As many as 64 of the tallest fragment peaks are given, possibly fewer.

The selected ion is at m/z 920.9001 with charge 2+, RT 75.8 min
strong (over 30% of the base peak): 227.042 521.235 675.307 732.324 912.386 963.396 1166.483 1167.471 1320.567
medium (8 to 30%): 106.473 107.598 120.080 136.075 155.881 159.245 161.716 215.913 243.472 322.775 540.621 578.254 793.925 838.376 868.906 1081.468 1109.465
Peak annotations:
521.235,y5
578.254,y6 +G
675.307,y7 +P
732.324,y8 +G
1109.465,b12
1166.483,b13 +G
1320.567,b15 +PG
838.376,b19²⁺
912.386,prec-NH3²⁺
120.080,immonium F
Possible identities:
  GFGDSRGGGGNFGPGPGSNF 90%
Mods: none
Chemical formula: C79H109N25O27
Theoretical neutral mass: 1839.7925 Da
Precursor mass error: -3.7 ppm
Explained intensity: 52%
Cleavages seen: 5 of 19
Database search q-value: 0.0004
Source protein: Heterogeneous nuclear ribonucleoproteins A2/B1 (HNRNPA2B1, P22626)
Residues: 208-227

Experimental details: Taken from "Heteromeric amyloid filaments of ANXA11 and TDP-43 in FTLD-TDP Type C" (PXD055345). Sample: Homo sapiens. The sample: material: prefrontal cortex, sarkosyl-insoluble filament extract; clinical group: FTLD-TDP type C; extract: sarkosyl-insoluble, chymotrypsin digest; fraction: 5. The digesting enzyme was chymotrypsin. How were the spectra acquired? On Q Exactive Plus, using HCD.